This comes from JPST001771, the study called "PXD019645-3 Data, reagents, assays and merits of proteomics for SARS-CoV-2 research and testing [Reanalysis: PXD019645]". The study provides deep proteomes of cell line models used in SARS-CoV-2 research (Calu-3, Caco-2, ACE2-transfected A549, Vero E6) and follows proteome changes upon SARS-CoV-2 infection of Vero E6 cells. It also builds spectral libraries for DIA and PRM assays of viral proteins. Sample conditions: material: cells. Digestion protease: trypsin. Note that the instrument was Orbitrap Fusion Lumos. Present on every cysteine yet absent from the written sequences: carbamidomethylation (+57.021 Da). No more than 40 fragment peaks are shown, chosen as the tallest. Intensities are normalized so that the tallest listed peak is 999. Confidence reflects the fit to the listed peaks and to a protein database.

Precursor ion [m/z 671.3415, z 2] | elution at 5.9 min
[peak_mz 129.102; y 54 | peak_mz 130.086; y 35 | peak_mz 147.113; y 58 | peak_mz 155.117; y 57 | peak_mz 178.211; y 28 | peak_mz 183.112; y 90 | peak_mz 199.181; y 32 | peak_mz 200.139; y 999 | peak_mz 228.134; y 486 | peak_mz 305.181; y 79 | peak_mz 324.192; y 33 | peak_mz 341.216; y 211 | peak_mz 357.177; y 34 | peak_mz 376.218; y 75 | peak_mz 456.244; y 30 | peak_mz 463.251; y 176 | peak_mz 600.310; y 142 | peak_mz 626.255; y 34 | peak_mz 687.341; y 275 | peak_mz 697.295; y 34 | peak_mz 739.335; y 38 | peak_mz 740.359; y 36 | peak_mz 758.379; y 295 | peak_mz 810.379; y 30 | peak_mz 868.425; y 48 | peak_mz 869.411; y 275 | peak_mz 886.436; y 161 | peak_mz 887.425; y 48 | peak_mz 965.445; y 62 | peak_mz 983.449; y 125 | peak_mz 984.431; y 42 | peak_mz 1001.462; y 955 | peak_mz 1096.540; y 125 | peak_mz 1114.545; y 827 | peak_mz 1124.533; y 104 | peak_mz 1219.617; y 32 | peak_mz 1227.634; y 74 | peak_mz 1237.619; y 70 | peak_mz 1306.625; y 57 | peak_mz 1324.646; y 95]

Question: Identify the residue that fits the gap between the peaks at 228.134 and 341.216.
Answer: The spacing of 113.082 matches leucine or isoleucine (L/I), whose residue mass is 113.084.

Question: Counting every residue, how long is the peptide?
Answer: 13 residues in total.

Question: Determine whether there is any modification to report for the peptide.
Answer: The answer is no.

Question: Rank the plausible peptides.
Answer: NLLDQASHSAGTK
Confidence in the match: 0.99

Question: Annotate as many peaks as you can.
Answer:
129.102 → y1-18
130.086 → y1-17
147.113 → y1
200.139 → a2
228.134 → b2
305.181 → y3
324.192 → b3-17
341.216 → b3
357.177 → int LDQ
376.218 → y4
456.244 → b4
463.251 → y5
600.310 → y6
687.341 → y7
758.379 → y8
868.425 → y9-18
869.411 → y9-17
886.436 → y9
983.449 → y10-18
984.431 → y10-17
1001.462 → y10
1096.540 → y11-18
1114.545 → y11
1227.634 → y12